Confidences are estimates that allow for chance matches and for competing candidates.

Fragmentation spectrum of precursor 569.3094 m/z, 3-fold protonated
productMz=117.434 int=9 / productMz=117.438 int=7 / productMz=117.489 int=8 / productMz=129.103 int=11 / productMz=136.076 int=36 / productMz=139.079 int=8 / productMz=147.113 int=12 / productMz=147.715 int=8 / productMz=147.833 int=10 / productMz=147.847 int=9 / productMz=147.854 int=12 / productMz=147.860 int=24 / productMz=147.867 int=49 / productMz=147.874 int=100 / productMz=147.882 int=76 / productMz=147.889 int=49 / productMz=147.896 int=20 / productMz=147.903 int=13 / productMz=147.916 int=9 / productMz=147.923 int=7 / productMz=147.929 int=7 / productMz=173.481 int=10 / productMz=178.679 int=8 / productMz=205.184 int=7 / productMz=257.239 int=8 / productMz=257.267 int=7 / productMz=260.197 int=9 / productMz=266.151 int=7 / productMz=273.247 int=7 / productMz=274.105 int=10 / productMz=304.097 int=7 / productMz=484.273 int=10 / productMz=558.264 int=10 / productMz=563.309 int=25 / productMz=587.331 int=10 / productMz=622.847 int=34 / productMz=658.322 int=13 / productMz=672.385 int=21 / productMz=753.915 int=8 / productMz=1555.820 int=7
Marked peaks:
y1 +K	147.113
y2 +I	260.197
y10^2+	587.331
y11^2+ +A	622.847
y12^2+ +V	672.385
y13^2+ +Y	753.915
y1-H2O	129.103
b10-H2O^2+	558.264
b12-H2O^2+	658.322
precursor-H2O^3+	563.309
Imm-Y	136.076
Peptide candidates: {"QAYVAAREEDVTIIK": "good"}
Modifications: none
Chemical formula: C75H124N20O25
Bonds covered: 6 of 14
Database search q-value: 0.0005
Protein match: Oxidoreductase, 2-nitropropane dioxygenase family (DVU_2064, Q72AD3)
Position in protein: 258-272
Protein's organism: Nitratidesulfovibrio vulgaris
Precursor neutral mass: 1704.906 Da
Order taken from the database: Q1-A2, A6-I13

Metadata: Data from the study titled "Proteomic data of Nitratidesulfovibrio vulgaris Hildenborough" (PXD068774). organism=Nitratidesulfovibrio vulgaris str. Hildenborough. Conditions of this sample: strain: Hildenborough DSM 644; material: whole cell pellet; treatment: no sulfamethoxazole; dose: 0 µM; medium: hydrogen, acetate, sulfate; time: day 31, late stationary phase; extract: tryptic digest of crude extract. Enzymatic digestion was performed using trypsin. Mass spectrometer: Orbitrap Fusion. Fragmentation method: HCD.